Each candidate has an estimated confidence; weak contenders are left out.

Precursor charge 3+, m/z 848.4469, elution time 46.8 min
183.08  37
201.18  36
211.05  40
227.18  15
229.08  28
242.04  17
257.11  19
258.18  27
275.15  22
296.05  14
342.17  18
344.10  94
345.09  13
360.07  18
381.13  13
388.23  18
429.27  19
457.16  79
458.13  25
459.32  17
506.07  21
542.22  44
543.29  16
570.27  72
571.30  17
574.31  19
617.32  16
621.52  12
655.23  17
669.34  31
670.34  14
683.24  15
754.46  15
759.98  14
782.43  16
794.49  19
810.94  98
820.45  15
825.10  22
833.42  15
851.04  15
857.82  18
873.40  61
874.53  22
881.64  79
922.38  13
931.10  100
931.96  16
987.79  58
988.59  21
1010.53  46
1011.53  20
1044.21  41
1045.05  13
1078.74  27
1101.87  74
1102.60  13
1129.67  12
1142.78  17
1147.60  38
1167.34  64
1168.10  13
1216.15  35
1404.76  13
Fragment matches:
275.15,y2
388.23,y3
617.32,y6
873.40,y9
1010.53,y10
1147.60,y11
574.31,y11^2
1404.76,y13
825.10,y15^2
881.64,y16^2
931.10,y17^2
987.79,y18^2
1044.21,y19^2
1101.87,y20^2
1167.34,y21^2
810.94,y22^3
211.05,b2
342.17,b3
457.16,b4
570.27,b5
683.24,b6
782.43,b7
1078.74,b20^2
257.11,y2-H2O
258.18,y2-NH3
183.08,a2
754.46,a7
458.13,b4 isotope
571.30,b5 isotope
874.53,y9 isotope
1011.53,y10 isotope
Best match: LPMDLLVLEDEKHHGAQSAALQK (prob. 0.99)
Modified residues: none; Formula: C111H183N31O35S; Monoisotopic mass: 2542.3214 Da; Precursor error: -1.0 ppm; Explained intensity: 64%; Bonds covered: 15 of 22; From protein: Ankyrin repeat domain-containing protein 2 (ANKRD2, Q9GZV1); Neutral mass: 2542.319 Da; Stretches of unproven order: E9-D10, E11-K12, G15-Q17, S18-A20, Q22-K23

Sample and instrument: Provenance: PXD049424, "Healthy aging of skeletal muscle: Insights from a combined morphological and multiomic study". Species of origin: Homo sapiens. Sample conditions: material: skeletal muscle biopsy; clinical group: healthy (no neuromuscular disorder); extract: whole tissue protein lysate, tryptic digest. Protease used: trypsin. The instrument was Orbitrap Fusion Lumos, and the fragmentation method was HCD. Fragment tolerance: 0.5 m/z.